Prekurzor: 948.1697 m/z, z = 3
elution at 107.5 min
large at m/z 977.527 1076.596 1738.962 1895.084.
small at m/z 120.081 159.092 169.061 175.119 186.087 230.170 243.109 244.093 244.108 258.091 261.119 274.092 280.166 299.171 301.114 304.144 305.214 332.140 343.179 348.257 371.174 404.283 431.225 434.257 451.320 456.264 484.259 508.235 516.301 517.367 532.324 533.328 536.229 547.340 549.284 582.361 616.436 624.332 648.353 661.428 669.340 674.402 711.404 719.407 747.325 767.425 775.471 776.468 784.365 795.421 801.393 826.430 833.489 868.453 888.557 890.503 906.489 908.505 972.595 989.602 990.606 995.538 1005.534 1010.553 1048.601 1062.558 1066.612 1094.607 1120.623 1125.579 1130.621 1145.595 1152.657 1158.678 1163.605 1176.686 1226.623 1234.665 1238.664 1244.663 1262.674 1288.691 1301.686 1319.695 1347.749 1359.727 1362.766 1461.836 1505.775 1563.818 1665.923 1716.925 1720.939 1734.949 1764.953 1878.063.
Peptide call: [TMTpro]-VLVC[Carbamidomethyl]GGDGTVGWVLDAIDEMK[TMTpro] [very strong]
Mods: a TMTpro tag on the N-terminus, carbamidomethylation on C4 and a TMTpro tag on K21
Calculated mass: 2841.4902 Da
Error: -1.0 ppm
Backbone bonds with an ion: 19 of 20
Measured neutral mass: 2841.487 Da
Order not shown by the fragments: A16-I17
Ions assigned: 159.092 (imm. W), 305.214 (tag ion), 404.283 (b1), 451.320 (y1), 517.367 (b2), 582.361 (y2), 616.436 (b3), 711.404 (y3), 776.468 (b4), 826.430 (y4), 833.489 (b5), 890.503 (b6), 1005.534 (b7), 1010.553 (y6), 1062.558 (b8), 1125.579 (y7), 1145.595 (b9-H2O), 1163.605 (b9), 1238.664 (y8), 1244.663 (b10-H2O), 1262.674 (b10), 1301.686 (b11-H2O), 1319.695 (b11), 1505.775 (b12), 1563.818 (y11-NH3)

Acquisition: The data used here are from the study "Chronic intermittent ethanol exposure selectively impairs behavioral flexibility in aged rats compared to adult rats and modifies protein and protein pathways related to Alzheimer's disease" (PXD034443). Sample origin: Rattus norvegicus. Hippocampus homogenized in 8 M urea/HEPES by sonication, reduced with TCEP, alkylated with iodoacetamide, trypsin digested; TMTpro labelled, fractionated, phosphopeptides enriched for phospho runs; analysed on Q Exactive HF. Sample conditions: material: hippocampus; time: young adult (8 weeks old at start); tmt mix: ethanol gavage and water gavage rats; fraction: 5. Proteolysis was carried out with trypsin. Data were collected on Q Exactive HF.